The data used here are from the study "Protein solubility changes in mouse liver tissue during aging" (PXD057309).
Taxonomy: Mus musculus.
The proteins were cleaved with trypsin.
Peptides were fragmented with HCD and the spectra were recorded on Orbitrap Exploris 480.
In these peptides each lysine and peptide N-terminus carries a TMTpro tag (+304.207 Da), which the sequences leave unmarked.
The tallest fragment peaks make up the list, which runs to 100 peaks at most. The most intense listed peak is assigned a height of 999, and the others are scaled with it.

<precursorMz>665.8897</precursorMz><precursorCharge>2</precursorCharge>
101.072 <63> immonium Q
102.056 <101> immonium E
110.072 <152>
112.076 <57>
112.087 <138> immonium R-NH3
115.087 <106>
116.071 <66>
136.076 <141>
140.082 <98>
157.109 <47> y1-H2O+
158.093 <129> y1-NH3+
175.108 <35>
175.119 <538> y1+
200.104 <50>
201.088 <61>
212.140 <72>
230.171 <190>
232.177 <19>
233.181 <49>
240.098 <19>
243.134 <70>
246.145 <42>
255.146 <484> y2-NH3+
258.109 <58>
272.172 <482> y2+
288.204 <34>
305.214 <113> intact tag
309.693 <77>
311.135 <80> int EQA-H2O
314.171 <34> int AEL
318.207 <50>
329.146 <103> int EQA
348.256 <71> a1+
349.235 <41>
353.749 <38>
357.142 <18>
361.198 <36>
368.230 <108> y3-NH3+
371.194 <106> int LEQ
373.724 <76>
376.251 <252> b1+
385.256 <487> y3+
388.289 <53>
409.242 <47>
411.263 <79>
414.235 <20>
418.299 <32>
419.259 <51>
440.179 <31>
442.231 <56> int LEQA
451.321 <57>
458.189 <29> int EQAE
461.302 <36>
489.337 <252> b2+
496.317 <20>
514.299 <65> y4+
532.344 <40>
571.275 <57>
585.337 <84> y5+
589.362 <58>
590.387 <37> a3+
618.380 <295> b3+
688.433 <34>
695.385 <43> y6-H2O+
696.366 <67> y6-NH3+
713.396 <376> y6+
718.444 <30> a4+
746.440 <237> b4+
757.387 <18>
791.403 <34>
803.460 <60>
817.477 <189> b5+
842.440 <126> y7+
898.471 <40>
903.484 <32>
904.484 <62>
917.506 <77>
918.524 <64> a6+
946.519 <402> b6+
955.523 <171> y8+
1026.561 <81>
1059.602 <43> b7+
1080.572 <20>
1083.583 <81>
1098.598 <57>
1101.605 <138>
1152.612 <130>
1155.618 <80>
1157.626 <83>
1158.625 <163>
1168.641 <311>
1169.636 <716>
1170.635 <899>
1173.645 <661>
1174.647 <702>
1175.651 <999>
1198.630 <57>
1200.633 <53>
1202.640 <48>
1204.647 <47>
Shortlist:
#1 ALEQAELPR (confidence 99%)
Modifications: only the fixed ones
Formula: C52[13C]7H100N14[15N]2O18
Calculated monoisotopic mass: 1329.7577 Da
Matched intensity: 43%
Cleavages seen: 8 of 8
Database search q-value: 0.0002
Protein: Out at first protein homolog (Oaf, Q8QZR4)
Protein positions: 207-215
Organism: Mus musculus
Measured neutral mass: 1329.765 Da